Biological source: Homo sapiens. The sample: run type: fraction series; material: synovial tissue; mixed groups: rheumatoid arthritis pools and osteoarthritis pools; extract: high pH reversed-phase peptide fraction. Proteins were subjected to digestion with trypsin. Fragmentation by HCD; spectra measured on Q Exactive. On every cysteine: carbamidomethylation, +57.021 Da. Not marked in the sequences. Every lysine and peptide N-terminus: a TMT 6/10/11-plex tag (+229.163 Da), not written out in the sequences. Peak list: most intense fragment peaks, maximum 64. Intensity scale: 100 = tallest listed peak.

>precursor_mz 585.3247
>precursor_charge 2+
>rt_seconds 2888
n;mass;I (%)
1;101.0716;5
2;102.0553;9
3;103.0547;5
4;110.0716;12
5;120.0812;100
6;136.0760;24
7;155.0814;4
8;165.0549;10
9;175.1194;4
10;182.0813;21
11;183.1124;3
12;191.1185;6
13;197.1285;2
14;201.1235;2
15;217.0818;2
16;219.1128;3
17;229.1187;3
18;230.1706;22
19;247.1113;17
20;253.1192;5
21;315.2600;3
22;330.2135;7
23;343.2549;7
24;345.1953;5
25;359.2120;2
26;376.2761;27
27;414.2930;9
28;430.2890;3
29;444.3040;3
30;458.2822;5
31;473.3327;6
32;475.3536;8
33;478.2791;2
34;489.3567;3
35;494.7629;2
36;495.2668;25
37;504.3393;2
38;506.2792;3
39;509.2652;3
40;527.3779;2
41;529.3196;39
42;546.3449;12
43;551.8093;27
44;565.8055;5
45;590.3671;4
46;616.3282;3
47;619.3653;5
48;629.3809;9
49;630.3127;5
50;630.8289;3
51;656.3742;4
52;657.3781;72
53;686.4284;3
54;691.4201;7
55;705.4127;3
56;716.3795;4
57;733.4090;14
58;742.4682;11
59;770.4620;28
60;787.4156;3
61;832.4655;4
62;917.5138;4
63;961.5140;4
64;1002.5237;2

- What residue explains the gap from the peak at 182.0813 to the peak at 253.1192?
  Observed difference: 71.0379. Matching residue: alanine (A). Residue mass: 71.0371.

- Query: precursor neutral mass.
  1168.635 Da, obtained as 2 × (m/z − 1.00728).

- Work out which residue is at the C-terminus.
  The residue is tyrosine (Y).

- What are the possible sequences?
  LADQIFAY (99%)

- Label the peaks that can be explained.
    101.07 imm Q
  120.08 imm F
  136.08 imm Y
  182.08 y(1)
  191.12 internal-FA-CO
  219.11 internal-FA
  230.17 intact tag
  253.12 y(2)
  315.26 a(1)
  343.25 b(1)
  414.29 b(2)
  529.32 b(3)
  629.38 a(4)
  657.38 b(4)
  742.47 a(5)
  770.46 b(5)

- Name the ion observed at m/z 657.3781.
  m/z 657.3781, ion b(4), the first 4 residues (LADQ), charge 1+.

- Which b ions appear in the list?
  b1, b2, b3, b4 and b5.